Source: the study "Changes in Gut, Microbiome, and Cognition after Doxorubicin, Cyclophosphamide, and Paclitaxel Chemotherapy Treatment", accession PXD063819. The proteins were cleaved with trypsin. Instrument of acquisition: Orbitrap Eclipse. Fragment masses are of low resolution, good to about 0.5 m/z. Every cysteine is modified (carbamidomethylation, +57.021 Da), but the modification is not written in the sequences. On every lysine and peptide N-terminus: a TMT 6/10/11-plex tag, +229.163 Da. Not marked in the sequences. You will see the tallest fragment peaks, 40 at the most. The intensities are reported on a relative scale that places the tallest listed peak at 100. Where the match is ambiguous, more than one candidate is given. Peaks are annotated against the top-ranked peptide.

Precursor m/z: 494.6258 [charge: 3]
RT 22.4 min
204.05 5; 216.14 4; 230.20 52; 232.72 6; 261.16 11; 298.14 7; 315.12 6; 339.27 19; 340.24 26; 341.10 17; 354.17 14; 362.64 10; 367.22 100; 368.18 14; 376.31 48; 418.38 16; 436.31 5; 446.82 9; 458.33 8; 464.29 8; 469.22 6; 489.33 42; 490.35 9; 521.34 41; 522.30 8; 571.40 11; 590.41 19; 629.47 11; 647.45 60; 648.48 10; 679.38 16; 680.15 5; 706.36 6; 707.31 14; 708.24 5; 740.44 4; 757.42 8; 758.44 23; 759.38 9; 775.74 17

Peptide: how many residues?
9 residues long.

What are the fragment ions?
y1 at 376.31; y2 at 489.33; y3 at 590.41; y4 at 647.45; b1 at 367.22; b2 at 464.29; b2 2+ at 232.72; b3 at 521.34; b3 2+ at 261.16; b4 at 707.31; b4 2+ at 354.17; b5 2+ at 418.38; b6 2+ at 446.82; y4-H2O at 629.47; y5-H2O at 757.42; y5-NH3 at 758.44; a1 at 339.27; a2 at 436.31; b1 13C at 368.18; y2 13C at 490.35; b3 13C at 522.30; y4 13C at 648.48; b4 13C at 708.24; y5-NH3 13C at 759.38

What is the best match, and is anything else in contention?
- HPGWQGTLK [99%]